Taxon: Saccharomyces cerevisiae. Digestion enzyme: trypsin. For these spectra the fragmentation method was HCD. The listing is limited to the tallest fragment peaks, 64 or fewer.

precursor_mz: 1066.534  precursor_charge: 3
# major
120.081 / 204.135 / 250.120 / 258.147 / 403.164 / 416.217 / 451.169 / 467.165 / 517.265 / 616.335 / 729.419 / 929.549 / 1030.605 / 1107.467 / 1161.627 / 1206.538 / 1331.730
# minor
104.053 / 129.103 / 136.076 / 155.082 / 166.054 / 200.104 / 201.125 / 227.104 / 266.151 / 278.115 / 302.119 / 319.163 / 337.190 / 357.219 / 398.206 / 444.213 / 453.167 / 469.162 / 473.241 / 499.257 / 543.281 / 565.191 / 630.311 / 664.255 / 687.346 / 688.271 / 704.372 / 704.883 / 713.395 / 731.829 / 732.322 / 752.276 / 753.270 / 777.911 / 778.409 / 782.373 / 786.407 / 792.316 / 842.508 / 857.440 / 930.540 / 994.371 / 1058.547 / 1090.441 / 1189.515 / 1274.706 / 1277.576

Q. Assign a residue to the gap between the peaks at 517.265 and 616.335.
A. A residue mass of 99.068, that of valine (V), matches the observed gap of 99.070.

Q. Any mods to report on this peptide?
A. No, none.

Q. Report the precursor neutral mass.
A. 3196.580 Da, the result of (m/z minus 1.00728) times 3.

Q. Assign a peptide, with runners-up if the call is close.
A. NYDGDVQSDIVAQGFGSLGLMTSILVTPDGK
Certainty: 0.99

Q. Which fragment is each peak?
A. 104.05 is Imm-M, 120.08 is Imm-F, 129.10 is y1-H2O, 136.08 is Imm-Y, 200.10 is int(AQ), 201.13 is int(SL), 204.14 is y2, 250.12 is a2, 258.15 is int(GSL), 278.12 is b2, 319.16 is y3, 398.21 is y4-H2O, 416.22 is y4, 444.21 is int(QSDI), 499.26 is y5-H2O, 517.27 is y5, 565.19 is b5, 616.34 is y6, 664.26 is b6, 729.42 is y7, 792.32 is b7, 842.51 is y8, 994.37 is b9, 1090.44 is b10-NH3, 1107.47 is b10, 1161.63 is y11, 1189.52 is b11-NH3, 1206.54 is b11, 1274.71 is y12, 1277.58 is b12, 1331.73 is y13

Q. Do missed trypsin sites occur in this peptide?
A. Zero missed sites.

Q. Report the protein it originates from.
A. Isocitrate dehydrogenase [NADP], mitochondrial (IDP1, P21954), residues 288 to 318.

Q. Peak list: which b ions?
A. b2, b5, b6, b7, b9, b10, b11 and b12.

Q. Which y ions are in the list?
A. y2, y3, y4, y5, y6, y7, y8, y11, y12 and y13.